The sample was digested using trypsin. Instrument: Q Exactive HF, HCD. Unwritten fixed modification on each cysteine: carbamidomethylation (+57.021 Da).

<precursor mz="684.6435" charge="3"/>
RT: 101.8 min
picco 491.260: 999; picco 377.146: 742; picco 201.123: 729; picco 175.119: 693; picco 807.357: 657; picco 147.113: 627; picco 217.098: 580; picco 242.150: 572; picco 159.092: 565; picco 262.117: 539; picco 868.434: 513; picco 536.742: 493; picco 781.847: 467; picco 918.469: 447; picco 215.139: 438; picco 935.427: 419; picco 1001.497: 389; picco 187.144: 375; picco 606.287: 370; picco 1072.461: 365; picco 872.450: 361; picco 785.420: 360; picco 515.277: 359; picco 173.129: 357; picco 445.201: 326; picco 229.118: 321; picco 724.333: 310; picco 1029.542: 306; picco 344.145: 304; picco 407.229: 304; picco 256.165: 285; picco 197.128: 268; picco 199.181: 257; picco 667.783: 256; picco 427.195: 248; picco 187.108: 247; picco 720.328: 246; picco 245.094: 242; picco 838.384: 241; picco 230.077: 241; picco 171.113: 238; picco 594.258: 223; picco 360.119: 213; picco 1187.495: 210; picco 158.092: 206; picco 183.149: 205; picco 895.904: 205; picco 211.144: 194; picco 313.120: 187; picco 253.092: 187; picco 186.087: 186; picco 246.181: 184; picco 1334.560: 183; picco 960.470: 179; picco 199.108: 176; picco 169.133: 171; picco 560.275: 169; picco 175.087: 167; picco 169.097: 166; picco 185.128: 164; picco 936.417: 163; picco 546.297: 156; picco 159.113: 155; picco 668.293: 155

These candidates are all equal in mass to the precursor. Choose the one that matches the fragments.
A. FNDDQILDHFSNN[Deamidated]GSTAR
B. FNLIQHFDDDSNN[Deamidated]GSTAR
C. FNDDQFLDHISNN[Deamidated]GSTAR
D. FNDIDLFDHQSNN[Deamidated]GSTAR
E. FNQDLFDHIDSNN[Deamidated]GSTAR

Choice D, FNDIDLFDHQSNN[Deamidated]GSTAR.

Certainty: firm
Annotated peaks:
175.119	y1
491.260	y5
606.287	y6
720.328	y7
807.357	y8
935.427	y9
1072.461	y10
536.742	y10^2
1187.495	y11
594.258	y11^2
1334.560	y12
667.783	y12^2
724.333	y13^2
781.847	y14^2
838.384	y15^2
895.904	y16^2
262.117	b2
377.146	b3
158.092	y1-17
245.094	b2-17
360.119	b3-17
344.145	int DID